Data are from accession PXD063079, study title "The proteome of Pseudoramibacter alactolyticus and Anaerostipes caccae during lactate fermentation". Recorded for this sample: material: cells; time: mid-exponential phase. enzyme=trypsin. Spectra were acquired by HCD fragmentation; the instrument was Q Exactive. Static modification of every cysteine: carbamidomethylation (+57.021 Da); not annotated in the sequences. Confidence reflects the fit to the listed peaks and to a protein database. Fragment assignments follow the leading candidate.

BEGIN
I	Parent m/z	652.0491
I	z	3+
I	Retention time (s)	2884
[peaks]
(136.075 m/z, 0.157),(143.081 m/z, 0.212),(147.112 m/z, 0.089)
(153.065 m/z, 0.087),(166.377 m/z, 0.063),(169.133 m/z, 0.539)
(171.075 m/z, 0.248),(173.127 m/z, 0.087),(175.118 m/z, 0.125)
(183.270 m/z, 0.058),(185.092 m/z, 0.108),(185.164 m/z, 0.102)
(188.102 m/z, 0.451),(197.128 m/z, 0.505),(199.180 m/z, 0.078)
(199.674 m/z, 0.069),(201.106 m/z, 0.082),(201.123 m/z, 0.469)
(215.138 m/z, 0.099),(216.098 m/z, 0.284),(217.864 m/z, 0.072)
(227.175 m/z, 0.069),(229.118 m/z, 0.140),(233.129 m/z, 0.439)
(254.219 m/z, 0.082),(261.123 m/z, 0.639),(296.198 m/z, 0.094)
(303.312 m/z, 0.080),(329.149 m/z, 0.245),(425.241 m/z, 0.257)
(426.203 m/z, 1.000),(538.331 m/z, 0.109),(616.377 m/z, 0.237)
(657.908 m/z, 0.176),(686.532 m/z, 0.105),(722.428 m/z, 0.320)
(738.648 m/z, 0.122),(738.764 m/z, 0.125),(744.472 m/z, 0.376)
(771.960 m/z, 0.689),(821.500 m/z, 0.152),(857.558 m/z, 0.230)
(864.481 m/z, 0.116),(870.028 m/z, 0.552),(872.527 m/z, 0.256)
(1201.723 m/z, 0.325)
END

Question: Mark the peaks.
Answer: 175.12 is y1, 188.10 is a2, 216.10 is b2, 296.20 is internal PVV, 425.24 is internal PVVE, 616.38 is y5, 657.91 is y12(2+), 722.43 is y13(2+), 744.47 is y6, 771.96 is y14(2+), 821.50 is y15(2+), 857.56 is y7, 870.03 is y16(2+), 1201.72 is y11

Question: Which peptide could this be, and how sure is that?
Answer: NTPVVELGSTVIKEAIKR
Confidence: very high

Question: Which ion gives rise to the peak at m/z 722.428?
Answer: m/z 722.428 is due to y13(2+), that is, the last 13 residues (ELGSTVIKEAIKR), charge 2+.

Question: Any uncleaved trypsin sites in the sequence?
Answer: 2, C-terminal to K13 and K17.